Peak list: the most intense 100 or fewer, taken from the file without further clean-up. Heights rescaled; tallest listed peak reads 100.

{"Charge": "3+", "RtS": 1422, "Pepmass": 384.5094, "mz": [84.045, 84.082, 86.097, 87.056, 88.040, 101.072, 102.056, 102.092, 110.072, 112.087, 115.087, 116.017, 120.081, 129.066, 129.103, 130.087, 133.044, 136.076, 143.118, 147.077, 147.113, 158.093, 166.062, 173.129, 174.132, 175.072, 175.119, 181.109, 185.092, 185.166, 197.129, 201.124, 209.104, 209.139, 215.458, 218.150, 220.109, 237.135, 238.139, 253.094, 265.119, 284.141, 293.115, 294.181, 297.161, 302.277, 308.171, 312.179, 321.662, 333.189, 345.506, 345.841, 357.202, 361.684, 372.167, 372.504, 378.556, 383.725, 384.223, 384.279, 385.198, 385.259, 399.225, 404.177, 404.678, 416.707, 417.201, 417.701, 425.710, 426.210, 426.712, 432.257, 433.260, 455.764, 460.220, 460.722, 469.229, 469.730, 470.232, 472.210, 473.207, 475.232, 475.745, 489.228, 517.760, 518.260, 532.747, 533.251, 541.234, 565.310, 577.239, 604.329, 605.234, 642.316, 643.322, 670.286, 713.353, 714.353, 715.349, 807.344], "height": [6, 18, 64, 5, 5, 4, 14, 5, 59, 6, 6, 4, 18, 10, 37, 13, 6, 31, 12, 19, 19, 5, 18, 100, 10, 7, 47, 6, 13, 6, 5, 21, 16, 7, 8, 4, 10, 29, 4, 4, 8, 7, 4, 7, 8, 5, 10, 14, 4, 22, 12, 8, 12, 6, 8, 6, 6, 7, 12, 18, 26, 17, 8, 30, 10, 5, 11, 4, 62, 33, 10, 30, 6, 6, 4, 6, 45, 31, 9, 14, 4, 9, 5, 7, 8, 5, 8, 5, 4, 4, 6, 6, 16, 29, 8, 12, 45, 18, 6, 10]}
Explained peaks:
ion	m/z
y1	147.113
y2	294.181
y5	670.286
y6	807.344
y6^2+	404.177
y7^2+	460.722
y8^2+	489.228
y9^2+	532.747
b2	175.072
y1-H2O	129.103
y1-NH3	130.087
a2	147.077
int. GIH	308.171
imm. K-NH3	84.082
imm. L/I	86.097
imm. D	88.040
imm. H	110.072
imm. F	120.081
imm. C(cam)	133.044
y6^2+ iso1	404.678
y9^2+ iso1	533.251
Leading candidate: SSGIHDC(+57.02)TFK 0.95
Modifications: carbamidomethylation on C7 | Explained intensity: 26% | Protein: Actin (ACT1, D7FQK6) | Residues: 272-281

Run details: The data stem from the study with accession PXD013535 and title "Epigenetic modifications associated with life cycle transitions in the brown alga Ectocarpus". Source organism: Ectocarpus siliculosus. Sample details: strain: Ec32; material: histones from isolated nuclei; extract: acid-extracted histones, SDS-PAGE gel band, protease digest. Enzymatic digestion was performed using trypsin. Fragmentation: HCD; instrument: Q Exactive HF-X.